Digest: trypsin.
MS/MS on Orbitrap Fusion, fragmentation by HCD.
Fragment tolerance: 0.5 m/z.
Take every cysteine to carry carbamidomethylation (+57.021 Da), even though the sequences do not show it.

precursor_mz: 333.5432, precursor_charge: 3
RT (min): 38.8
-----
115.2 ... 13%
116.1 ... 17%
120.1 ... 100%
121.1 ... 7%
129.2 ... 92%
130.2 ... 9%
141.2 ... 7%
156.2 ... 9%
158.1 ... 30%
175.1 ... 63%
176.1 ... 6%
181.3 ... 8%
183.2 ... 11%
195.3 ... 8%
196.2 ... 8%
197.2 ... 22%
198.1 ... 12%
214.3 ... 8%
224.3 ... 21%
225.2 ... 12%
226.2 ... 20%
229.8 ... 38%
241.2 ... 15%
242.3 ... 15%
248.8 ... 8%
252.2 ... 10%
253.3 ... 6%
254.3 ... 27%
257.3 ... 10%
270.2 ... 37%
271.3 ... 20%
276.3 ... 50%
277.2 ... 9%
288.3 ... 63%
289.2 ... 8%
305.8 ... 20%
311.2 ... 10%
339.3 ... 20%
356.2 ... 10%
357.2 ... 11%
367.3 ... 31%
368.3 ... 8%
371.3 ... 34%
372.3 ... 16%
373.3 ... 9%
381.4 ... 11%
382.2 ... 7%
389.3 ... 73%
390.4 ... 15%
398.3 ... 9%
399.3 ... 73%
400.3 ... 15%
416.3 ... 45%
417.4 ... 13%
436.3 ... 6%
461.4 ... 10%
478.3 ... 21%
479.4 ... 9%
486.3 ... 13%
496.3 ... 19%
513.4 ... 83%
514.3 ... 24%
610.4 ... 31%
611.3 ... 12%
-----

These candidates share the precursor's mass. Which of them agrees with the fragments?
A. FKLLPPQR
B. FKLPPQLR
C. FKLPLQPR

FKLPPQLR, candidate B. Series b and y, matched ions: 8 for A, 12 for B and 10 for C.

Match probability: 99%
Peaks accounted for: 175.1 -> y1 | 288.3 -> y2 | 416.3 -> y3 | 513.4 -> y4 | 257.3 -> y4^2+ | 610.4 -> y5 | 305.8 -> y5^2+ | 276.3 -> b2 | 389.3 -> b3 | 195.3 -> b3^2+ | 486.3 -> b4 | 356.2 -> b6^2+ | 158.1 -> y1-NH3 | 270.2 -> y2-H2O | 371.3 -> b3-H2O | 120.1 -> Imm-F | 390.4 -> b3 isotope | 417.4 -> y3 isotope | 514.3 -> y4 isotope | 611.3 -> y5 isotope